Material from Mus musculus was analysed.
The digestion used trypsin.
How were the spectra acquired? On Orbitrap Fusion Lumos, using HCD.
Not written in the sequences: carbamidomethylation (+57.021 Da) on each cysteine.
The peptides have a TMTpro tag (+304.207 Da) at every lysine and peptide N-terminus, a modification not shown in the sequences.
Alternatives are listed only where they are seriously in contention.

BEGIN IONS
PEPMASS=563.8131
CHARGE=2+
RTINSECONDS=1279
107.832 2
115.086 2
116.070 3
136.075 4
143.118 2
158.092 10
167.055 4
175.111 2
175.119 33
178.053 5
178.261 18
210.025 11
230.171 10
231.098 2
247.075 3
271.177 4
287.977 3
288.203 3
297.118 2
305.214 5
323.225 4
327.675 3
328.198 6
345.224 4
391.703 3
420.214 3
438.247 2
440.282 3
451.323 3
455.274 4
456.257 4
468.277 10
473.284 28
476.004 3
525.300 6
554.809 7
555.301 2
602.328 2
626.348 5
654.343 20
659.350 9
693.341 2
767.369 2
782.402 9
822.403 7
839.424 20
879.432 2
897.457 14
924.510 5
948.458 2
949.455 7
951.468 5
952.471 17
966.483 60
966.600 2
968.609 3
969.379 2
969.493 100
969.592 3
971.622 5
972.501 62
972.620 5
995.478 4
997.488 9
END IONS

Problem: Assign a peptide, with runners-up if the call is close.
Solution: YGEQGLR
Confidence: 99%
Not ruled out: none

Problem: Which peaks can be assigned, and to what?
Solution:
- y_1, 175.119
- y_2, 288.203
- y_3, 345.224
- y_4, 473.284
- y_5, 602.328
- y_6, 659.350
- b_1, 468.277
- b_2, 525.300
- b_3, 654.343
- b_4, 782.402
- b_5, 839.424
- y_1-NH3, 158.092
- y_2-NH3, 271.177
- y_3-NH3, 328.198
- y_4-H2O, 455.274
- y_4-NH3, 456.257
- b_5-NH3, 822.403
- a_1, 440.282
- a_3, 626.348
- precursor-H2O(2+), 554.809
- precursor-NH3(2+), 555.301
- immonium Y, 136.075
- cleaved tag, 305.214

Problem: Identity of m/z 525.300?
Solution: The peak at m/z 525.300 is b_2: the first 2 residues (YG), charge 1+.

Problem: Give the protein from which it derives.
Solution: DnaJ homolog subfamily A member 2 (Dnaja2, Q9QYJ0), residues 69 to 75.